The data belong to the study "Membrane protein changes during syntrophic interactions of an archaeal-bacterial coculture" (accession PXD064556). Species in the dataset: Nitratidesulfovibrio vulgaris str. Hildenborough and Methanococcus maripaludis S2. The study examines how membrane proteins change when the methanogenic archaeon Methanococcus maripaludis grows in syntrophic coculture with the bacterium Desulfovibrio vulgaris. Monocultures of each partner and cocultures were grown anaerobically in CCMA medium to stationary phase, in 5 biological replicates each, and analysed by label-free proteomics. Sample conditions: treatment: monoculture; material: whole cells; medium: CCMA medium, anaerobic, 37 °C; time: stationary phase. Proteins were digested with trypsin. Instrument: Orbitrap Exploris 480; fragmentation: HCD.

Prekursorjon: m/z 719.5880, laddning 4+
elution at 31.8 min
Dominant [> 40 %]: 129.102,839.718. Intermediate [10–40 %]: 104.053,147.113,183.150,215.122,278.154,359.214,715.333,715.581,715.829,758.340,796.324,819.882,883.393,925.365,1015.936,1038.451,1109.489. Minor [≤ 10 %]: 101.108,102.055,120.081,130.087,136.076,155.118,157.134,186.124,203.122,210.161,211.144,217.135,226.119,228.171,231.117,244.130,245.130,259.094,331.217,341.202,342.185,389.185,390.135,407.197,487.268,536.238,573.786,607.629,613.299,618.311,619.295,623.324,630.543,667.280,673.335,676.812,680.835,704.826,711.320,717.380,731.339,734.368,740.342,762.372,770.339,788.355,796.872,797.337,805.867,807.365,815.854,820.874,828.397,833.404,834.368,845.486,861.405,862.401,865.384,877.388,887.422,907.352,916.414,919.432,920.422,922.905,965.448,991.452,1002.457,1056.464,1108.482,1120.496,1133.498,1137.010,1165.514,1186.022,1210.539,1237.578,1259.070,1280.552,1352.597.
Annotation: 147.113 y1+, 278.154 y2+, 407.197 y3+, 536.238 y4+, 667.280 y5+, 796.324 y6+, 925.365 y7+, 1038.451 y8+, 1109.489 y9+, 1237.578 y10+, 619.295 y10++, 1352.597 y11+, 676.812 y11++, 758.340 y12++, 815.854 y13++, 865.384 y14++, 922.905 y15++, 1015.936 y17++, 1108.482 y19++, 1137.010 y20++, 1210.539 y21++, 807.365 y21+++, 1259.070 y22++, 839.718 y22+++, 883.393 y23+++, 916.414 y24+++, 228.171 b2+, 359.214 b3+, 717.380 b7+, 573.786 b11++, 623.324 b12++, 680.835 b13++, 762.372 b14++, 819.882 b15++, 613.299 b17+++, 129.102 y1-H2O+, 130.087 y1-NH3+, 389.185 y3-H2O+, 907.352 y7-H2O+, 210.161 b2-H2O+, 211.144 b2-NH3+, 341.202 b3-H2O+, 342.185 b3-NH3+, 101.108 a1+, 331.217 a3+, 715.333 p-NH3++++, 186.124 internal GK, 203.122 internal VM-CO, 217.135 internal PF-CO, 231.117 internal VM, 244.130 internal DK, 245.130 internal PF, 259.094 internal EE, 390.135 internal EEM, 487.268 internal PFGGK, 102.055 Imm-E, 104.053 Imm-M, 120.081 Imm-F, 136.076 Imm-Y, 715.581 p-NH3++++ isotope, 715.829 p-NH3++++ 2nd isotope
Ranked matches: {"KVMPFGGKGEDVDYDKALEEMEEMK": "high"}
Mods: none; Chemical formula: C124H195N29O43S3; Calculated mass: 2874.3126 Da; Intensity explained: 80%; Cleavages seen: 23 of 24; Protein: Putative arsenical pump-driving ATPase (arsA, Q6M0V5); Neutral mass: 2874.323 Da; Order taken from the database: G9-E10